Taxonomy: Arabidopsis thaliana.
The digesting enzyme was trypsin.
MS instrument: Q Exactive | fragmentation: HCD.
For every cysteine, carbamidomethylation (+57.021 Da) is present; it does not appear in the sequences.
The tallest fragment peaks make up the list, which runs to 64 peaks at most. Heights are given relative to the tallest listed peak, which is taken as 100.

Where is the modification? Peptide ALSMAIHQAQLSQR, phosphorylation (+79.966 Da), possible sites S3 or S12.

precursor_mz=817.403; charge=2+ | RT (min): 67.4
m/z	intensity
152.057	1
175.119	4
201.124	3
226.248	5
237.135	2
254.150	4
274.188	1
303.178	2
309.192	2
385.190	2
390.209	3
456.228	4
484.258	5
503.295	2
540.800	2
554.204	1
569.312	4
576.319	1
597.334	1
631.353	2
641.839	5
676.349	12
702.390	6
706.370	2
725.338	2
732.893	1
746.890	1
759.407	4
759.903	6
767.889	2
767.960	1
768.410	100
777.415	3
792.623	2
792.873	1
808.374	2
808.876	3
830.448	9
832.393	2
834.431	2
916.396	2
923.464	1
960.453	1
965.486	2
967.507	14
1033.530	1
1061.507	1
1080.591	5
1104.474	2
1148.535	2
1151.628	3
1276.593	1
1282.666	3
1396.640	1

The modification must be on S3, not on S12, to fit y6 at 702.390, y7 at 830.448 and y8 at 967.507. The modification is on S3: ALS(+79.97)MAIHQAQLSQR.

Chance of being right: 90%
Fragment matches: 175.119 -> y1 | 201.124 -> int(LS) | 254.150 -> b3-H3PO4 | 303.178 -> y2 | 385.190 -> b4-H3PO4 | 390.209 -> y3 | 456.228 -> b5-H3PO4 | 484.258 -> y8 2+ | 503.295 -> y4 | 540.800 -> y9 2+ | 554.204 -> b5 | 569.312 -> b6-H3PO4 | 576.319 -> y10 2+ | 631.353 -> y5 | 641.839 -> y11 2+ | 676.349 -> y12-H3PO4 2+ | 702.390 -> y6 | 706.370 -> b7-H3PO4 | 725.338 -> y12 2+ | 732.893 -> y13-H3PO4 2+ | 768.410 -> parent-H3PO4 2+ | 830.448 -> y7 | 834.431 -> b8-H3PO4 | 967.507 -> y8 | 1033.530 -> b10-H3PO4 | 1080.591 -> y9 | 1151.628 -> y10 | 1282.666 -> y11